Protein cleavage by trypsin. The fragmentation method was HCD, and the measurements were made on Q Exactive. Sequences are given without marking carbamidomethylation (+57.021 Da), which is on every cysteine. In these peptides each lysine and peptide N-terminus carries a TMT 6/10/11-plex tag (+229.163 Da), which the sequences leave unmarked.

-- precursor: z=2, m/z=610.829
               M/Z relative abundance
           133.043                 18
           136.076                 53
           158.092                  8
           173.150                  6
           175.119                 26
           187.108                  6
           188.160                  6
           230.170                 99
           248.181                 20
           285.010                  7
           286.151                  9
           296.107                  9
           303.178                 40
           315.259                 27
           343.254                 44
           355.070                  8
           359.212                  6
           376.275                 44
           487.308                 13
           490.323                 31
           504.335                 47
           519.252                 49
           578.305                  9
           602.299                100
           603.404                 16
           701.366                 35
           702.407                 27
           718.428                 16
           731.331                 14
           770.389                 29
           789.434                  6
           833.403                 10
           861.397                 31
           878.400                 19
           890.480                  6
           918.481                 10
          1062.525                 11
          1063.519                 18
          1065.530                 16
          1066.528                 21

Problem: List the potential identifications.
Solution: IFPDSEQR (0.99)

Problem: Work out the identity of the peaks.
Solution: {"158.092": "y1-NH3", "175.119": "y1", "230.170": "tag ion", "286.151": "y2-NH3", "303.178": "y2", "315.259": "a1", "343.254": "b1", "490.323": "b2", "519.252": "y4", "702.407": "b4", "731.331": "y6", "789.434": "b5", "878.400": "y7", "890.480": "a6", "918.481": "b6"}